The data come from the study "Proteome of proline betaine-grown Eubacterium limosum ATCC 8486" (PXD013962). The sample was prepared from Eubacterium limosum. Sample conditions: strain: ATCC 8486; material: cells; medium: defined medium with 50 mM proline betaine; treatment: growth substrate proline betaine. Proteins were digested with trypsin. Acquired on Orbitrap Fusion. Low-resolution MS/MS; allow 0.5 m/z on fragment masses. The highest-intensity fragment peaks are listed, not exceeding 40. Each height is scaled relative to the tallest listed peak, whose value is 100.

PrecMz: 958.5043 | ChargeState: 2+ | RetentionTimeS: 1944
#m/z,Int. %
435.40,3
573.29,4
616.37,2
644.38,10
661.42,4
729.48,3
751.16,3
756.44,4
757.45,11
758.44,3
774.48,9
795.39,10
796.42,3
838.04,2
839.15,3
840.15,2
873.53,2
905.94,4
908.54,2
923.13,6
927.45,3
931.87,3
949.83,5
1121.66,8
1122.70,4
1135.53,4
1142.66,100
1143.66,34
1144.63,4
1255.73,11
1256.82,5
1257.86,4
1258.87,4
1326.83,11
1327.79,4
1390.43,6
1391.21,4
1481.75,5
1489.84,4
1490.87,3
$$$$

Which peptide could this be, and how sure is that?
GIANAYAIPHISTGDLFR, 0.99

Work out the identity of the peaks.
435.40 -> y3+ +LFR, 795.39 -> y7+, 908.54 -> y8+ +I, 1142.66 -> y10+ +PH, 1255.73 -> y11+ +I, 1326.83 -> y12+ +A, 1489.84 -> y13+ +Y, 838.04 -> y15++ +NA, 873.53 -> y16++ +A, 661.42 -> b7+, 774.48 -> b8+ +I, 1121.66 -> b11+ +PHI, 1481.75 -> b15+, 573.29 -> b6-NH3+, 644.38 -> b7-NH3+, 756.44 -> b8-H2O+, 757.45 -> b8-NH3+, 758.44 -> b8-NH3+ 13C, 796.42 -> y7+ 13C, 1122.70 -> b11+ 13C, 1143.66 -> y10+ 13C, 1256.82 -> y11+ 13C, 1327.79 -> y12+ 13C, 1490.87 -> y13+ 13C

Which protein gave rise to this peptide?
Adenylate kinase (adk, A0AAC9QT25), residues 19 to 36.

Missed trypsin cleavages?
Missed sites: 0.

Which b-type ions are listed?
b7, b8, b11 and b15.

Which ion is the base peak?
That's y10+ at m/z 1142.66, in other words the last 10 residues (PHISTGDLFR), charge 1+.